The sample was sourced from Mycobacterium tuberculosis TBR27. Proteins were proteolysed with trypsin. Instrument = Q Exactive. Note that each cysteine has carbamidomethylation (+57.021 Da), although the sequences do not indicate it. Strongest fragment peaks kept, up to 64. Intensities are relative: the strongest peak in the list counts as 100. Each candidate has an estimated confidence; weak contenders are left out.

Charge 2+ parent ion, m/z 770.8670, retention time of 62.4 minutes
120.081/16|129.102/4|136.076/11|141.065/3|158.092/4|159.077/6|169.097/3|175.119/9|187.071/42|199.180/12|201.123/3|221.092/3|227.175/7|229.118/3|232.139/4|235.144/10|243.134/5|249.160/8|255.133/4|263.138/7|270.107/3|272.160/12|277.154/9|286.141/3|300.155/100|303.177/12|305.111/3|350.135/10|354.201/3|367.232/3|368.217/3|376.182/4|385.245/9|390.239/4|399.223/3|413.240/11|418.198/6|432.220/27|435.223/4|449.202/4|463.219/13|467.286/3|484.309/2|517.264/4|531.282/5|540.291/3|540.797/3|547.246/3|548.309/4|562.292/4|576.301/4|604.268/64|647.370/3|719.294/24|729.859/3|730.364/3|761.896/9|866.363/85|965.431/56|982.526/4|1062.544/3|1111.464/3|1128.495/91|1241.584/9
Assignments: 175.119 -> y1 | 232.139 -> y2 | 303.177 -> y3 | 432.220 -> y4 | 547.246 -> y5 | 604.268 -> y6 | 719.294 -> y7 | 866.363 -> y8 | 965.431 -> y9 | 1128.495 -> y10 | 1241.584 -> y11 | 187.071 -> b2 | 300.155 -> b3 | 413.240 -> b4 | 576.301 -> b5 | 158.092 -> y1-NH3 | 1111.464 -> y10-NH3 | 159.077 -> a2 | 272.160 -> a3 | 385.245 -> a4 | 548.309 -> a5 | 199.180 -> int. LI-CO | 227.175 -> int. LI | 235.144 -> int. YV-CO | 243.134 -> int. EL | 249.160 -> int. IY-CO | 263.138 -> int. YV | 277.154 -> int. IY | 390.239 -> int. LIY | 120.081 -> imm. F | 136.076 -> imm. Y
Peptide: GELIYVFDGDEAGR (near certain)
Modified residues: none
Elemental formula: C68H101N17O24
Calculated mass: 1539.7205 Da
Mass error: -0.7 ppm
Share of listed intensity explained: 83%
Cleavages seen: 12 of 13
Precursor neutral mass: 1539.719 Da